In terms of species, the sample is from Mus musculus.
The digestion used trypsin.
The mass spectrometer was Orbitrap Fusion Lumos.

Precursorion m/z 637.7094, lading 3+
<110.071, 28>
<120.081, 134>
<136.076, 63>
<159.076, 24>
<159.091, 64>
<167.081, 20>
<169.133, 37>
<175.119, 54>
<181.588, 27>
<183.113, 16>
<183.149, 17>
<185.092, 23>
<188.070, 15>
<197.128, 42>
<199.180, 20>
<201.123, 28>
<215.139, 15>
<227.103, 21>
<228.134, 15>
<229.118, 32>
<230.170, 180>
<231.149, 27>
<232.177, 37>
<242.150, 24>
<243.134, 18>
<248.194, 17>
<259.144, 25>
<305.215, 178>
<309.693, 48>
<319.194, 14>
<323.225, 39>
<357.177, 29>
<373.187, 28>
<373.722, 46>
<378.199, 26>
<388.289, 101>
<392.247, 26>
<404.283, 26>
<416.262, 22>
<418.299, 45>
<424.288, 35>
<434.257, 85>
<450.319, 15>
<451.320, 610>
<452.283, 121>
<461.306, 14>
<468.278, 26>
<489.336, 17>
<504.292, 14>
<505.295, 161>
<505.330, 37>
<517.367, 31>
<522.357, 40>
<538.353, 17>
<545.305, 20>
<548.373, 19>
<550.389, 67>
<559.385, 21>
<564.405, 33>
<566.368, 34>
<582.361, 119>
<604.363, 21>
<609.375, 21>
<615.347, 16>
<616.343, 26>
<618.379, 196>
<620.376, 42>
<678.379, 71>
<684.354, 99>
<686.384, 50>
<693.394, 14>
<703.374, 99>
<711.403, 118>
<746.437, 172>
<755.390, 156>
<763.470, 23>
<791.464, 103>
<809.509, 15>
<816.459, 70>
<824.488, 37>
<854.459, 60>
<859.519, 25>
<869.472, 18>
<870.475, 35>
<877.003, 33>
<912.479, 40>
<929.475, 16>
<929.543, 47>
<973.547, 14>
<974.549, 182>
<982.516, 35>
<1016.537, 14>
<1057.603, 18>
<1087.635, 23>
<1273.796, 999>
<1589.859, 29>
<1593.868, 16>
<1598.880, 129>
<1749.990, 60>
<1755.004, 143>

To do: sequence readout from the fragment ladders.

The neutral mass calculated from the precursor m/z 637.7094 and charge 3+ is 1910.106 Da.

y ladder as read from the C-terminus, with water plus a proton (19.018) as the base:
y1 451.320: +432.302 = K(+304.21)
y2 582.361: +131.041 = M
y3 711.403: +129.042 = E
y4 824.488: +113.085 = L/I
Intact peptide (MH+) less the final y ion: 1086.63 = a gap, not read here

b ions: N-terminus first, starting mass one proton (1.007):
b1 434.257: +433.250 = E with the terminal +304.21
b2 505.295: +71.038 = A
b3 618.379: +113.084 = L/I
b4 746.437: +128.058 = Q
b5 859.519: +113.082 = L/I
b6 974.549: +115.030 = D
b7 1087.635: +113.086 = L/I

The match is the peptide (+304.21)-EALQLDLLEMK(+304.21). Its calculated mass is 1910.104 Da. The ladders do not distinguish L from I.

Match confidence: near certain
Annotation: 451.320 = y1 | 582.361 = y2 | 711.403 = y3 | 824.488 = y4 | 434.257 = b1 | 505.295 = b2 | 618.379 = b3 | 746.437 = b4 | 859.519 = b5 | 974.549 = b6 | 1087.635 = b7 | 693.394 = y3-H2O | 357.177 = internal QLD | 305.215 = intact tag